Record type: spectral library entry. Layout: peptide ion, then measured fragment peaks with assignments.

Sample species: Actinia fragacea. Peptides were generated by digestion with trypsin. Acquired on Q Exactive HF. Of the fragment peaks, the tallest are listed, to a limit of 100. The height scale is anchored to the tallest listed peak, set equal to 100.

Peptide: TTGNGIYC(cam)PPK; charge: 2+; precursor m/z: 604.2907
• 101.071 | 6
• 102.055 | 3
• 104.053 | 3
• 110.071 | 8
• 116.070 | 4
• 120.081 | 20
• 129.066 | 3
• 129.102 | 34 = y1-H2O
• 130.086 | 31 = y1-NH3
• 133.043 | 4 = imm C(cam)
• 136.076 | 9 = imm Y
• 143.081 | 4
• 143.117 | 4
• 146.063 | 5
• 147.113 | 28 = y1
• 157.097 | 8
• 159.076 | 6
• 161.092 | 9
• 171.076 | 4
• 172.071 | 3
• 173.092 | 9
• 174.058 | 5
• 175.107 | 24 = a2
• 175.118 | 8
• 185.092 | 10 = b2-H2O
• 186.123 | 11
• 187.144 | 20
• 189.086 | 7
• 198.087 | 3
• 201.087 | 39
• 201.122 | 13
• 203.102 | 15 = b2
• 204.134 | 55
• 210.025 | 4
• 215.139 | 9
• 228.134 | 4
• 229.119 | 4
• 240.134 | 7
• 242.113 | 8 = b3-H2O
• 244.165 | 15 = y2
• 246.126 | 4
• 254.149 | 3
• 258.108 | 4
• 258.145 | 5
• 260.197 | 3
• 273.155 | 9
• 276.155 | 4
• 291.165 | 100
• 297.155 | 5
• 303.214 | 6
• 314.170 | 26
• 323.208 | 5 = y3-H2O
• 327.129 | 10
• 329.181 | 5
• 341.217 | 60 = y3
• 345.140 | 6
• 383.192 | 7
• 386.239 | 8
• 398.204 | 3
• 398.697 | 3
• 401.202 | 12
• 404.249 | 85
• 409.721 | 3
• 420.222 | 3
• 431.207 | 3
• 440.217 | 4
• 458.225 | 7
• 479.717 | 3
• 495.253 | 4
• 500.739 | 4
• 501.247 | 12 = y4
• 516.274 | 3
• 533.290 | 13
• 568.310 | 4
• 569.294 | 3
• 586.320 | 20
• 594.780 | 3
• 664.310 | 24 = y5
• 667.337 | 3
• 693.257 | 3
• 725.309 | 3
• 730.320 | 5
• 777.396 | 5 = y6
• 806.339 | 4
• 814.393 | 3
• 819.398 | 3
• 834.416 | 14 = y7
• 861.406 | 3
• 870.412 | 4
• 871.412 | 15
• 878.435 | 10
• 890.383 | 4
• 948.456 | 7 = y8
• 970.450 | 6
• 978.425 | 5
• 988.453 | 6 = y9-NH3
• 992.474 | 4
• 1000.471 | 3
• 1005.480 | 28 = y9
• 1018.481 | 9
Estimated probability: 99%

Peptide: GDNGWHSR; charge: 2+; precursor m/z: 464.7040
• 101.071 | 7
• 102.055 | 4
• 110.071 | 25 = imm H
• 112.087 | 5 = imm R-NH3
• 119.081 | 2
• 127.050 | 28
• 129.102 | 11
• 130.065 | 4
• 130.086 | 3
• 132.081 | 2
• 133.042 | 2
• 136.075 | 2
• 144.076 | 3 = internal-NG-CO
• 145.060 | 13 = a2
• 147.112 | 3
• 157.060 | 3
• 158.092 | 3 = y1-NH3
• 159.091 | 22 = imm W
• 166.086 | 2
• 171.076 | 3
• 172.071 | 4 = internal-NG
• 173.055 | 16 = b2
• 175.071 | 2
• 175.119 | 25 = y1
• 185.055 | 2
• 195.087 | 3
• 200.108 | 12
• 203.102 | 2
• 211.432 | 5
• 216.112 | 3 = internal-GW-CO
• 225.098 | 3 = internal-HS
• 230.077 | 6 = internal-DN
• 244.107 | 2 = internal-GW
• 244.140 | 3 = y2-H2O
• 245.124 | 3 = y2-NH3
• 261.155 | 2
• 262.150 | 60 = y2
• 269.088 | 5 = b3-H2O
• 270.071 | 5 = b3-NH3
• 281.087 | 5
• 284.634 | 5 = y4-NH3 2+
• 287.098 | 4 = b3
• 293.147 | 6 = y4 2+
• 296.103 | 2
• 299.098 | 3
• 313.128 | 2
• 314.112 | 2
• 321.658 | 16 = y5 2+
• 324.145 | 2 = internal-WH
• 326.108 | 3 = b4-H2O
• 326.651 | 8
• 327.093 | 3 = b4-NH3
• 344.119 | 8 = b4
• 349.160 | 2
• 352.646 | 3
• 358.149 | 3 = internal-NGW
• 361.025 | 3
• 361.160 | 6
• 361.652 | 19
• 364.172 | 3
• 370.166 | 17 = y6-NH3 2+
• 378.679 | 21 = y6 2+
• 381.168 | 2 = internal-GWH
• 381.197 | 6 = y3-H2O
• 382.182 | 6 = y3-NH3
• 399.209 | 100 = y3
• 416.675 | 2
• 418.674 | 5
• 419.166 | 6
• 425.189 | 3
• 427.680 | 9 = y7-NH3 2+
• 428.154 | 4
• 432.201 | 6
• 432.672 | 2
• 436.192 | 7 = y7 2+
• 441.677 | 13
• 447.184 | 9
• 455.699 | 7 = precursor-H2O 2+
• 456.152 | 2
• 456.189 | 19 = precursor-NH3 2+
• 467.166 | 6
• 478.183 | 2
• 485.176 | 11
• 502.203 | 6
• 568.263 | 2 = y4-NH3
• 585.287 | 30 = y4
• 595.788 | 2
• 622.232 | 4
• 624.299 | 3 = y5-H2O
• 625.280 | 4 = y5-NH3
• 639.260 | 4 = a6
• 642.309 | 49 = y5
• 650.227 | 2 = b6-NH3
• 652.292 | 3
• 667.253 | 2 = b6
• 682.420 | 2
• 721.313 | 2
• 722.300 | 3
• 739.324 | 7 = y6-NH3
• 756.352 | 25 = y6
Estimated probability: 99%

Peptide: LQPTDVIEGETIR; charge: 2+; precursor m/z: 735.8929
• 101.071 | 2 = imm Q
• 104.053 | 2
• 110.071 | 4
• 117.102 | 3
• 120.081 | 17
• 127.087 | 3
• 129.102 | 4
• 130.086 | 2
• 131.118 | 29
• 131.123 | 2
• 133.043 | 3
• 136.075 | 9
• 147.113 | 5
• 155.082 | 2
• 156.077 | 4
• 157.133 | 4
• 159.091 | 12
• 165.102 | 9
• 171.112 | 8 = internal-PT-CO
• 175.118 | 9 = y1
• 185.165 | 2
• 197.128 | 3 = internal-TI-H2O
• 199.107 | 9 = internal-PT
• 201.123 | 6
• 208.097 | 4
• 211.107 | 3
• 212.102 | 3
• 214.155 | 4 = a2
• 215.139 | 3 = internal-TI
• 217.082 | 2 = internal-TD
• 218.150 | 4
• 221.128 | 2
• 225.123 | 13 = b2-NH3
• 227.103 | 4
• 228.134 | 9
• 229.118 | 3
• 242.149 | 27 = b2
• 243.134 | 4 = internal-IE
• 246.127 | 2
• 274.121 | 2
• 280.111 | 3
• 288.202 | 2 = y2
• 291.078 | 2
• 296.124 | 3 = internal-PTD-H2O
• 300.129 | 3
• 308.106 | 14
• 314.134 | 15 = internal-PTD
• 330.181 | 4
• 333.177 | 4
• 339.080 | 3
• 356.144 | 3
• 385.206 | 6
• 389.250 | 4 = y3
• 403.164 | 3
• 404.196 | 2
• 413.202 | 12 = internal-PTDV
• 421.191 | 4
• 425.166 | 2
• 432.246 | 2
• 460.719 | 2
• 461.220 | 5
• 486.209 | 2
• 526.288 | 5 = internal-PTDVI
• 531.267 | 4
• 562.264 | 3
• 575.313 | 15 = y5
• 606.316 | 2 = y11-H2O 2+
• 615.320 | 25 = y11 2+
• 654.296 | 2
• 670.347 | 4 = y12-H2O 2+
• 703.353 | 3
• 704.354 | 19 = y6
• 719.351 | 2
• 792.341 | 2
• 799.368 | 3
• 817.439 | 29 = y7
• 822.382 | 3
• 823.383 | 4
• 853.384 | 2
• 897.921 | 2
• 899.458 | 5
• 901.426 | 2
• 902.425 | 2
• 916.506 | 15 = y8
• 919.431 | 14
• 920.434 | 23
• 927.428 | 6
• 1016.537 | 2
• 1030.464 | 2
• 1031.540 | 21 = y9
• 1055.473 | 3
• 1097.534 | 7
• 1128.531 | 2
• 1132.582 | 15 = y10
• 1142.572 | 4
• 1162.574 | 3
• 1211.625 | 4 = y11-H2O
• 1229.634 | 100 = y11
• 1244.605 | 11
• 1316.648 | 4
Estimated probability: 99%